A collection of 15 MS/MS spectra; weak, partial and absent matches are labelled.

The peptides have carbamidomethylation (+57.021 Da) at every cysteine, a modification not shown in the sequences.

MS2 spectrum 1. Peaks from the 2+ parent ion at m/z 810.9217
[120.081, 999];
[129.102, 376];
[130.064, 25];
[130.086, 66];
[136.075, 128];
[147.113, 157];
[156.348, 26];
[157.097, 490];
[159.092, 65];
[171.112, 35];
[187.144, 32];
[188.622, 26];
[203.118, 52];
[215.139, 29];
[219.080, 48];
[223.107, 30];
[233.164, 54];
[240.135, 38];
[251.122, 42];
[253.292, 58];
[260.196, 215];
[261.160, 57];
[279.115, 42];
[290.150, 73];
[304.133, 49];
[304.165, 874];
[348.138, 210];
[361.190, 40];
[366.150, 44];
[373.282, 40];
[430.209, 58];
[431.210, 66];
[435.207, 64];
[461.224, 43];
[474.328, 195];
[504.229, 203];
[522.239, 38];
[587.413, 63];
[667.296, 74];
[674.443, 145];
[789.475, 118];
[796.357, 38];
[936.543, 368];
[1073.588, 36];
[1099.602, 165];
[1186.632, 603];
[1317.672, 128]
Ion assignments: -
Peptide matches: no confident match

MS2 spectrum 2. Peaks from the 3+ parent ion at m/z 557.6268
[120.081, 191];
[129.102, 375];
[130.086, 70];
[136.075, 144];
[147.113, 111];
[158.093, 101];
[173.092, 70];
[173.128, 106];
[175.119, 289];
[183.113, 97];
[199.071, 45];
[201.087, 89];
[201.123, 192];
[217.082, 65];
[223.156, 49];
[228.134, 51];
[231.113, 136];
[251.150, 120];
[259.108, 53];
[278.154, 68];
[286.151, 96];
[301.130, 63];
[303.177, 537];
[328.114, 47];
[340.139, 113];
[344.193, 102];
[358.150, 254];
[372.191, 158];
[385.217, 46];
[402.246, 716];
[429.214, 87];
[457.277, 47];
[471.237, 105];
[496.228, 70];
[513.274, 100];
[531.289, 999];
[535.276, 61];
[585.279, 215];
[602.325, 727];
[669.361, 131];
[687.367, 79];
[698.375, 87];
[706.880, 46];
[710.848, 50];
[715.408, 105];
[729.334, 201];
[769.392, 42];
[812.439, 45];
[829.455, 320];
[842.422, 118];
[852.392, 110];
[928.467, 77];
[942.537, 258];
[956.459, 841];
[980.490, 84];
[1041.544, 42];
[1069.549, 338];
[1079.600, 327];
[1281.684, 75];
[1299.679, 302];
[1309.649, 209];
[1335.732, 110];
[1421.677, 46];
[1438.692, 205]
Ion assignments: -
Peptide matches: unidentified

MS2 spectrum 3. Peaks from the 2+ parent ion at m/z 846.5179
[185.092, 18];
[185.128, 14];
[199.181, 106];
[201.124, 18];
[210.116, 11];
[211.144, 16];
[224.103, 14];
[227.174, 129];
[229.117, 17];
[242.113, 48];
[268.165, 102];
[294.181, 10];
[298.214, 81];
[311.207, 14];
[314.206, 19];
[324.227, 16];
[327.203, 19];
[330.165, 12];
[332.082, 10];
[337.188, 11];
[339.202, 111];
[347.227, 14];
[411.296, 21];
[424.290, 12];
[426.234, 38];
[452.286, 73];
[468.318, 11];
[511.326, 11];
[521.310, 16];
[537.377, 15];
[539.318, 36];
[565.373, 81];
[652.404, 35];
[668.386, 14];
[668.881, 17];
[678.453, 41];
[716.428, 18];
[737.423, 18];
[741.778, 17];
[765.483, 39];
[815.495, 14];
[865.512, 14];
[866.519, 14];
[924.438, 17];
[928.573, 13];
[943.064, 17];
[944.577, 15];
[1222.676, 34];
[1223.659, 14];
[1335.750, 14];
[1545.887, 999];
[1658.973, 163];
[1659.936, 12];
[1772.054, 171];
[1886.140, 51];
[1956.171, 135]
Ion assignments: -
Peptide matches: none found

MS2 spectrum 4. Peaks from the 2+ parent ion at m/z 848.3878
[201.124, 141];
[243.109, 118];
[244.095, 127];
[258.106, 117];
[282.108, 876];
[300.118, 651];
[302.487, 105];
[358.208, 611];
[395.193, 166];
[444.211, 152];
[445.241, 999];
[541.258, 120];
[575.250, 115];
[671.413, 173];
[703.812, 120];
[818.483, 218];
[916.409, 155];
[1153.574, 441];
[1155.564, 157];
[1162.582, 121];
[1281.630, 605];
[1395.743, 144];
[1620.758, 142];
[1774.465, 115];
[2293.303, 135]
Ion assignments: -
Peptide matches: unknown

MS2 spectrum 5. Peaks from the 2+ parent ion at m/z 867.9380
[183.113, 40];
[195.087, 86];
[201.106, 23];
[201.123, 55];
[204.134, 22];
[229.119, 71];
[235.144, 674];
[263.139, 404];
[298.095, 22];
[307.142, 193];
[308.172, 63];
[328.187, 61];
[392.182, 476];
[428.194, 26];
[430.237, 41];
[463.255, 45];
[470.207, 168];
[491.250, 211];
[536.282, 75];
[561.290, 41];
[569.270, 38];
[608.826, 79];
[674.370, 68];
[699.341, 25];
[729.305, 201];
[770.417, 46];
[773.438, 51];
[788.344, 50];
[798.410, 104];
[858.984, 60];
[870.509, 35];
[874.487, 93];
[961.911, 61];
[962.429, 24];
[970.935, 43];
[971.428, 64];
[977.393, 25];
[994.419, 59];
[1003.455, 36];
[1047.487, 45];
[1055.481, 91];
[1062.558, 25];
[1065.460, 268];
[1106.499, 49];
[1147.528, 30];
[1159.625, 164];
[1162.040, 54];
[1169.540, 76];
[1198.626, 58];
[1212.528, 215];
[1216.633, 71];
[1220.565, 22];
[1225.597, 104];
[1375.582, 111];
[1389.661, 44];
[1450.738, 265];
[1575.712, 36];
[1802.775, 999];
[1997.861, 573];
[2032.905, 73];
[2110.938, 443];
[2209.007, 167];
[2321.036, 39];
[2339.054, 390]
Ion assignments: -
Peptide matches: unknown

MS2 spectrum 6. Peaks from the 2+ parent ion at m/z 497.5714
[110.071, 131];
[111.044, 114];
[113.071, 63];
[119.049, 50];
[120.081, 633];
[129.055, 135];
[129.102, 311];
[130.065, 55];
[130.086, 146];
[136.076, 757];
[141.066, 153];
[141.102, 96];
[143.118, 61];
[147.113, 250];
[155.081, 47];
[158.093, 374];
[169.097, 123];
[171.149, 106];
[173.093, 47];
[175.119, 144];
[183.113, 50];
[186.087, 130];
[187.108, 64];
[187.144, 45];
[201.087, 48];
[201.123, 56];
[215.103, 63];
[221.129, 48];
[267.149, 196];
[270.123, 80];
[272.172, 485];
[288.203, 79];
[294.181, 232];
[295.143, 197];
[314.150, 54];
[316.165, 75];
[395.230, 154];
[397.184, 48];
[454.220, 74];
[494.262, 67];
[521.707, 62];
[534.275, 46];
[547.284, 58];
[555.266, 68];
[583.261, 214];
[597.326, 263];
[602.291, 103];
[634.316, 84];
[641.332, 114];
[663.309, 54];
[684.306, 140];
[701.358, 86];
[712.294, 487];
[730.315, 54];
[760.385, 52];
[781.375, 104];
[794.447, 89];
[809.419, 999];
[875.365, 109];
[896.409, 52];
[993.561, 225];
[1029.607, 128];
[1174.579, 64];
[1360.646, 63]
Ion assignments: -
Peptide matches: no confident match

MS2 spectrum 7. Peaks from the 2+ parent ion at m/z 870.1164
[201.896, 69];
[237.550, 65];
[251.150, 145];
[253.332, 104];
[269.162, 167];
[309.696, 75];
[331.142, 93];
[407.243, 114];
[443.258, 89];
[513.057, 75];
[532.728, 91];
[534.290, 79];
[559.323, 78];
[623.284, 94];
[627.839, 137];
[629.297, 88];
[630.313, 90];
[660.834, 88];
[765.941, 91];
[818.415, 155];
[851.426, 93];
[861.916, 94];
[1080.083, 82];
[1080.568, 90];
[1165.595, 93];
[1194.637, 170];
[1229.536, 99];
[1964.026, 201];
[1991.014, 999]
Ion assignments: -
Peptide matches: none found

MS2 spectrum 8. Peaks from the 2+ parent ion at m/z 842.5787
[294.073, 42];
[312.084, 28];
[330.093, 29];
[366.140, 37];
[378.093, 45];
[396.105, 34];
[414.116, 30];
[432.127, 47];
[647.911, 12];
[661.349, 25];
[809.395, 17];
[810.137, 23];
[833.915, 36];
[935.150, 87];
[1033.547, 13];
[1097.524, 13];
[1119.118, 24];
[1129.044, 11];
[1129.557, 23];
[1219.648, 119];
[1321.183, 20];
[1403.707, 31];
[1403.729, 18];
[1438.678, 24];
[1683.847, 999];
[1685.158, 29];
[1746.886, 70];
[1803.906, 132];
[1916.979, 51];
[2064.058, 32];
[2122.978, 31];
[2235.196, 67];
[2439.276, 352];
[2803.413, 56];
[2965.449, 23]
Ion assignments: -
Peptide matches: no reliable match

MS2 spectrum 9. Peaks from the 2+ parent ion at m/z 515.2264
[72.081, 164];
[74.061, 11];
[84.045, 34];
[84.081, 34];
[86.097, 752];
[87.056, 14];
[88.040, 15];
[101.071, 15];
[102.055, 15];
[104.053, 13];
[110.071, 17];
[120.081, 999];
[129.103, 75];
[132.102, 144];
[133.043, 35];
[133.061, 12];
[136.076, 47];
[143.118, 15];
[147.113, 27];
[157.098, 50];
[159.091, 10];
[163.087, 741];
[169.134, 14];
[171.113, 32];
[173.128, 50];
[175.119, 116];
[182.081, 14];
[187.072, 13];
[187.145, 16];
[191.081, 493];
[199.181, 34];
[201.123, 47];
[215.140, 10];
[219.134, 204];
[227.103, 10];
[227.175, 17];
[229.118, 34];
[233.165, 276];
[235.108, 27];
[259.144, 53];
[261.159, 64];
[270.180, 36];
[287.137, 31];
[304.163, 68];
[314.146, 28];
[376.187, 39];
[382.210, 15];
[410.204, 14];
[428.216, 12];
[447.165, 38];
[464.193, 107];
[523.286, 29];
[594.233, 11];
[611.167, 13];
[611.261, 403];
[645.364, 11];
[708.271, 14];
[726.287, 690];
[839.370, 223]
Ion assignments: -
Peptide matches: unknown

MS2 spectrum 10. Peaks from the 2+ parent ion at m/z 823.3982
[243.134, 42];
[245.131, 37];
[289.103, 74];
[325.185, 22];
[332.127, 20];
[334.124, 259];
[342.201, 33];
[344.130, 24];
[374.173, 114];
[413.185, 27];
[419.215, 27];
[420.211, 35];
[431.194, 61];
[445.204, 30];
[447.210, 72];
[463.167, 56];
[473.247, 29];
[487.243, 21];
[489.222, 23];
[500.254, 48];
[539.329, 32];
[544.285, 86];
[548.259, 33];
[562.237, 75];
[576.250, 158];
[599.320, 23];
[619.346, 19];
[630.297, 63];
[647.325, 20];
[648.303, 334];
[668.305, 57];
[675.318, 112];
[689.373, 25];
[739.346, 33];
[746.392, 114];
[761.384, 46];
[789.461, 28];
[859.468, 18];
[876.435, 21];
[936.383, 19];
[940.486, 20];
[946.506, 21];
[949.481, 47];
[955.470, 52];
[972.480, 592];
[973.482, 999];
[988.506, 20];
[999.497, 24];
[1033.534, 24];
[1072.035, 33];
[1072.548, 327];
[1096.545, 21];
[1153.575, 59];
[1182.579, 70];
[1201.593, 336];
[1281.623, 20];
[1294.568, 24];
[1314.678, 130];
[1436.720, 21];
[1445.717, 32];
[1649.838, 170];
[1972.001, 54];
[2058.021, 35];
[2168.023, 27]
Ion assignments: -
Peptide matches: not identified

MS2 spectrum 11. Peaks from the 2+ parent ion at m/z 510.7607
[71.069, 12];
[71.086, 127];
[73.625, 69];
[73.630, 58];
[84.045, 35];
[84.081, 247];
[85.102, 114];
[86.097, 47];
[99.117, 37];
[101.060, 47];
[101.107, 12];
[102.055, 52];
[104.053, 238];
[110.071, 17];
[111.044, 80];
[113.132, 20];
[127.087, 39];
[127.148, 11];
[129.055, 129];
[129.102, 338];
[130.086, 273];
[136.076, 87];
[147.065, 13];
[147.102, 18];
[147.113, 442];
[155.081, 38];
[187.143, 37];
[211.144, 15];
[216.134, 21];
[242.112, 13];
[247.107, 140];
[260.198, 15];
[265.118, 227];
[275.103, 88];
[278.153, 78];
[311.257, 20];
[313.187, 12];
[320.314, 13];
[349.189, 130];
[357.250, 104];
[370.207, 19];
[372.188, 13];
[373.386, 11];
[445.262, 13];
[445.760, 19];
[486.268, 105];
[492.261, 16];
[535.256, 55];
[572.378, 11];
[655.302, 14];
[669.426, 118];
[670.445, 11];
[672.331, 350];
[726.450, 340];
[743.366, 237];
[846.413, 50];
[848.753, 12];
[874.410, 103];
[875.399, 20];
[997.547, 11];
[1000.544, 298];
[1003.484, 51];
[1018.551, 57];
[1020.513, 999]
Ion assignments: imm(K-NH3) 84.081; imm(L/I) 86.097; imm(K) 101.107; imm(M) 104.053; y1-H2O+ 129.102; y1-NH3+ 130.086; y1+ 147.113; y2+ 278.153; y3+ 349.189; b7++ 372.188; b6-NH3+ 655.302; b6+ 672.331; b7+ 743.366; a8+ 846.413; b8+ 874.410; precursor+ 1020.513
Peptide matches:
- RLTADDAMK - very low, 20%
- RLTDADAMK - very low, 10%

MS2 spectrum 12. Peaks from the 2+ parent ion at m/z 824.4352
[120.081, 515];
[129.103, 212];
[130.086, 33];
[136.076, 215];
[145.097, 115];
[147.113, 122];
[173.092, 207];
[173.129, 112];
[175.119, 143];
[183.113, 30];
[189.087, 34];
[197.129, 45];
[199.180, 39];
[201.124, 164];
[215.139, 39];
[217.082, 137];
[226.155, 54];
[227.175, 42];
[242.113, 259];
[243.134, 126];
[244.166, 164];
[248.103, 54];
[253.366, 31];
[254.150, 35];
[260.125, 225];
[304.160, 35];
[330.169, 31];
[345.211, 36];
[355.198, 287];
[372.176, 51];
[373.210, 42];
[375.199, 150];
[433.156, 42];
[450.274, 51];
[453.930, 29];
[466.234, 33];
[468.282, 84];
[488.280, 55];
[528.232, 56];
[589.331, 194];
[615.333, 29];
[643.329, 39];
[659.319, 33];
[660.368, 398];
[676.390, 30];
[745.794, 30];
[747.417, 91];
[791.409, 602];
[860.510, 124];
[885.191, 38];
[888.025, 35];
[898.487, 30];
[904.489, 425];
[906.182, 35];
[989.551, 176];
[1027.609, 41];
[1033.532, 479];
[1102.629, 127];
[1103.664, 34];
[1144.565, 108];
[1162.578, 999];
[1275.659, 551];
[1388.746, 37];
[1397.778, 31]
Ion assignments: y1-H2O+ 129.103; y1-NH3+ 130.086; y1+ 147.113; a2+ 189.087; b2+ 217.082; b4+ 433.156; b5-H2O+ 528.232; b6+ 659.319; y6+ 676.390; y7+ 747.417; y8+ 860.510; y9+ 989.551; y10+ 1102.629
Peptide matches:
- SEDTLLEIATDILSK - high, 90%
Calculated monoisotopic mass: 1646.8614 Da; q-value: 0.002; Protein: Dynein heavy chain 7, axonemal (NEMVEDRAFT_v1g235331, A7SE81)

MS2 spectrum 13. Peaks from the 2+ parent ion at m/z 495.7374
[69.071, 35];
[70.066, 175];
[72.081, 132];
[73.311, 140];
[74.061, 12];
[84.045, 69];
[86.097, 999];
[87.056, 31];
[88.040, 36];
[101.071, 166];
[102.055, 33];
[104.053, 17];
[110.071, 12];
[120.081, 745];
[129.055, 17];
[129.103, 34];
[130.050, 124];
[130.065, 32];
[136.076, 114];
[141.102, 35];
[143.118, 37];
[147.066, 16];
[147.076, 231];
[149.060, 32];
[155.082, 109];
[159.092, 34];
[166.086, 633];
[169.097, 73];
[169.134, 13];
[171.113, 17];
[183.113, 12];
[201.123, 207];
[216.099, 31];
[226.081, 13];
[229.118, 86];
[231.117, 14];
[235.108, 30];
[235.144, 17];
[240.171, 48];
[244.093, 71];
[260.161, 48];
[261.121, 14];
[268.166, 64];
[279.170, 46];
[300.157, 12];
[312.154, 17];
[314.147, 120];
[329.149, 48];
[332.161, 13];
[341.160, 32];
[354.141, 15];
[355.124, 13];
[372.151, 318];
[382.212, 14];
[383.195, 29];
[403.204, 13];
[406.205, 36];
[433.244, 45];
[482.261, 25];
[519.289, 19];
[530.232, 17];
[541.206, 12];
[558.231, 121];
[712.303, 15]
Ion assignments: -
Peptide matches: unknown

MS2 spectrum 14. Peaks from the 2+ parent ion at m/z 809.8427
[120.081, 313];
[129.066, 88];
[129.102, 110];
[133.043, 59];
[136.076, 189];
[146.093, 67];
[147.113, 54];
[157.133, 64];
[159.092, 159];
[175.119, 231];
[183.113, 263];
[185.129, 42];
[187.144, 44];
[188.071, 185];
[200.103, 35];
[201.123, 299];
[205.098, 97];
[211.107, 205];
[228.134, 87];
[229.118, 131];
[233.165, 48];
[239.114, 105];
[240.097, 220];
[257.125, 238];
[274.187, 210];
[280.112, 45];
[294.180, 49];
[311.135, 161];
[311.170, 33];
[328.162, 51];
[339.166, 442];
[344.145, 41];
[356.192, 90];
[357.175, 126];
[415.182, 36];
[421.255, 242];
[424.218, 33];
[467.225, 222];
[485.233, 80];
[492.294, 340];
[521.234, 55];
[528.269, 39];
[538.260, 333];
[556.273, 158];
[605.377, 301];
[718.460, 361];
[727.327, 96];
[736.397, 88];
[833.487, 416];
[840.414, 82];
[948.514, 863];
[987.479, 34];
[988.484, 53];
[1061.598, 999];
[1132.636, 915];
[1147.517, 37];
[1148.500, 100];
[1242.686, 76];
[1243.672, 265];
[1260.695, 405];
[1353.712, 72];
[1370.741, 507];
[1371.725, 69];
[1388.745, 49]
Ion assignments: -
Peptide matches: none found

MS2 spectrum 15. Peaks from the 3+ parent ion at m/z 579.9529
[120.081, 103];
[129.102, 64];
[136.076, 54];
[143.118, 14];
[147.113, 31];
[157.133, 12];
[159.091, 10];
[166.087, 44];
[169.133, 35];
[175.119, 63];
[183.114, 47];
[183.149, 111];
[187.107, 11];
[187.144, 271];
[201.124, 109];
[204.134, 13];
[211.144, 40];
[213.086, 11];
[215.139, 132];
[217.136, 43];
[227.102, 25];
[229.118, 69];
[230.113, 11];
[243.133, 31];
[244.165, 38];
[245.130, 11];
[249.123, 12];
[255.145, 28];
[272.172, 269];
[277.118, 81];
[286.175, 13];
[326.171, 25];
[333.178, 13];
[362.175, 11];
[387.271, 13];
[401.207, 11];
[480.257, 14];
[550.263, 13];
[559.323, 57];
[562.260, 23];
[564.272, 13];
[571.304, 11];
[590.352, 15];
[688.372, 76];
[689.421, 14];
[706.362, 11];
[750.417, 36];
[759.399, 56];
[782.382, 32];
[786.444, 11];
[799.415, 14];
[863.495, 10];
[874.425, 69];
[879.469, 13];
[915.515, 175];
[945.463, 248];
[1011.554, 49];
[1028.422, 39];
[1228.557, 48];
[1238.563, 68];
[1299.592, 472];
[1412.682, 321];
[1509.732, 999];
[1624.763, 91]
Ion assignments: -
Peptide matches: no peptide assigned

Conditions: Taxon: Nematostella vectensis. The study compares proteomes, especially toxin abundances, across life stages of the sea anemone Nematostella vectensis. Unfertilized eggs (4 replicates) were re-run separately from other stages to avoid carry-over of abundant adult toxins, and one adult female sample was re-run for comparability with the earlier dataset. Digest: trypsin. Recorded on Q Exactive. Note that fragments of known charge are reported as if singly charged.